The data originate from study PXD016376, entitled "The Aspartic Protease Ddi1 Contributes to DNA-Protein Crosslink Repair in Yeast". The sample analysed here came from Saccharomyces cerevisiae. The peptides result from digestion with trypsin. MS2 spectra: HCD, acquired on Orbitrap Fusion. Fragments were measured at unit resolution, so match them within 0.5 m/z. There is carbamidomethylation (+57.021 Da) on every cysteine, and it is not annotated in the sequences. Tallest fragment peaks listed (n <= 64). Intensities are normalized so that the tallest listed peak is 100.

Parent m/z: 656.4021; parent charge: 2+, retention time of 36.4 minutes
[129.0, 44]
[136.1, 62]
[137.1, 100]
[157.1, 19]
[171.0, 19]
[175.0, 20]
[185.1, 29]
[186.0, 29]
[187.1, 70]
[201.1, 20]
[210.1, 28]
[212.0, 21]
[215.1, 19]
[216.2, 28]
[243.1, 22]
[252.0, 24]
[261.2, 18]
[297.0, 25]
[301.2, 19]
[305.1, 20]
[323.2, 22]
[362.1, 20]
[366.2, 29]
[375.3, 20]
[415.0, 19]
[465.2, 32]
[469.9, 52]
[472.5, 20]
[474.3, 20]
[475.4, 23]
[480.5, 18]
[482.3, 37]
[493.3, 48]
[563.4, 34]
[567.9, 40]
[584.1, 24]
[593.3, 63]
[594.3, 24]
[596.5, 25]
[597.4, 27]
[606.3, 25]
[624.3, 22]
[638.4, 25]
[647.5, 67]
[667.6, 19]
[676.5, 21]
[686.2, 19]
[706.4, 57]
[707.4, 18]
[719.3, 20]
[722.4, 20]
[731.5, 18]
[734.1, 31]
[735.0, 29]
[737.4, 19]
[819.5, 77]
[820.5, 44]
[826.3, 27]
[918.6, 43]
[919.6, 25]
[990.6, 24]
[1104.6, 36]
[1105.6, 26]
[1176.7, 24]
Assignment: K[Label:13C(6)15N(2)]ADAVLLGAVGGPK[Label:13C(6)15N(2)] 99%
Elemental formula: C46[13C]12H102N12[15N]4O17
Calculated monoisotopic mass: 1310.7893 Da
Matched intensity: 40%
Precursor neutral mass: 1310.790 Da
Peak assignments: y_1-H2O at 137.1; y_2 at 252.0; b_3-H2O at 305.1; b_3 at 323.2; y_4 at 366.2; y_5 at 465.2; b_5 at 493.3; y_7 at 593.3; y_7 M+1 at 594.3; b_6 at 606.3; parent-H2O^2 at 647.5; y_8 at 706.4; y_8 M+1 at 707.4; y_9 at 819.5; y_9 M+1 at 820.5; y_10 at 918.6; y_10 M+1 at 919.6; y_12 at 1104.6; y_12 M+1 at 1105.6